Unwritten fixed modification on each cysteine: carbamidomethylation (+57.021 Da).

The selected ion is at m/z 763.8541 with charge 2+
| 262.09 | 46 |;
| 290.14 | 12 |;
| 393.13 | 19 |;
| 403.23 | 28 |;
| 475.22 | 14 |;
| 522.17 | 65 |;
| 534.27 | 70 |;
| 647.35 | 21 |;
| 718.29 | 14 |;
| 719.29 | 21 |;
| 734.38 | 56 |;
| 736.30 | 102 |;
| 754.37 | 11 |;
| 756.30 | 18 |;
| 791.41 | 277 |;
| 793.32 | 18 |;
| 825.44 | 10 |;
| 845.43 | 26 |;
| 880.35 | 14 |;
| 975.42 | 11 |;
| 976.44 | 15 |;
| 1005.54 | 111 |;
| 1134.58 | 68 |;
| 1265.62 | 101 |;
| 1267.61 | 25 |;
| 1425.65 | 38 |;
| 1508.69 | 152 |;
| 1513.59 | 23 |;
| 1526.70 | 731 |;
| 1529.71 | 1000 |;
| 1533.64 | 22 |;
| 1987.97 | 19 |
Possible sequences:
1. TCMEK[+86.0368]GSIMLDR, 90%
Modified residues: hydroxyisobutyrylation on K5 | Elemental formula: C61H107N17O22S3 | Precursor error: -0.1 ppm | Bond coverage: 10 of 11 | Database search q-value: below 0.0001 | From protein: Electrogenic sodium bicarbonate cotransporter 1 (Slc4a4, O88343) | Location: 163-174 | Protein's organism: Mus musculus | Neutral mass: 1525.694 Da
Annotated peaks: y2 at 290.14 | y3 at 403.23 | y4 at 534.27 | y5 at 647.35 | y6 at 734.38 | y7 at 791.41 | y8 at 1005.54 | y9 at 1134.58 | y10 at 1265.62 | y11 at 1425.65 | b2 at 262.09 | b3 at 393.13 | b4 at 522.17 | b5 at 736.30 | b6 at 793.32 | b7 at 880.35 | b5-18 at 718.29 | b8-18 at 975.42 | p at 1526.70 | int MEK[+86.0368] at 475.22

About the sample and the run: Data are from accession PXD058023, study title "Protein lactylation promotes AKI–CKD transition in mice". Sample species: Mus musculus. Conditions of this sample: material: kidney. Proteolytic enzyme: trypsin. Tandem mass spectra were obtained on timsTOF Pro. Fragments with a clear isotope pattern were recalculated as singly charged ions.